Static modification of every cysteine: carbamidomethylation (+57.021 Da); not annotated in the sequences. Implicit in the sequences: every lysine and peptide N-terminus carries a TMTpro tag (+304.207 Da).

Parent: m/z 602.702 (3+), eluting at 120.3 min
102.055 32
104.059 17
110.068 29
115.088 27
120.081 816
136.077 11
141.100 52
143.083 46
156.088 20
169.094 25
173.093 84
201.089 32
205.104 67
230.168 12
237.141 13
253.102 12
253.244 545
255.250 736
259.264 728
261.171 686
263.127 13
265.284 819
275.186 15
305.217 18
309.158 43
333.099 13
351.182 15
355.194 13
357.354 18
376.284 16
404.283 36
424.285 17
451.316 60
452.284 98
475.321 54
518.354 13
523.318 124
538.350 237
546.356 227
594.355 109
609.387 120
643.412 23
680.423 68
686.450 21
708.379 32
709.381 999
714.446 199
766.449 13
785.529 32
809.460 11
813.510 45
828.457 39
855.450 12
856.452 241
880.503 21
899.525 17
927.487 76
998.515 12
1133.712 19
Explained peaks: y1 451.316, y2 538.350, y4 766.449, y5 880.503, b1 404.283, b2 475.321, b3 546.356, b4 643.412, b5 714.446, b6 813.510, y2-NH3²⁺ 261.171, a1 376.284, a3 518.354, a5 686.450
Assignment: VAAPAVLNDISK
Confidence: 0.99
Calculated monoisotopic mass: 1805.0908 Da; Intensity explained: 21%; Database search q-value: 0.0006; Protein: Protein PRRC2C isoform X2 (Prrc2c, A0A9J7JSD1); Species: Cricetulus griseus; Residues whose order the peaks leave open: D9-I10
Further peaks fit a co-eluting peptide: FAADFAAEAASK [z=3] - b2 523.318, b3 594.355, y3 609.387, y4 680.423, b4 709.381, b5 856.452, b6 927.487

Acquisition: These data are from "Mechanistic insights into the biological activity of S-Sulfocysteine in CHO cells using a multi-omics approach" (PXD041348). Species sampled: Cricetulus griseus. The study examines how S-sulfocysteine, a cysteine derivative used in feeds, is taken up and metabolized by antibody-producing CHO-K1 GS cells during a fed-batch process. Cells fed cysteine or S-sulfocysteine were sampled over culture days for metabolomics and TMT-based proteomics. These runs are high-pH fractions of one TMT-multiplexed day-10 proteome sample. Sample details: run type: fraction series; strain: CHO-K1 GS; material: cells; extract: tryptic peptides, high pH reversed-phase fraction; fraction: fraction 3. Enzyme used for proteolysis: trypsin. Data were collected on timsTOF Pro.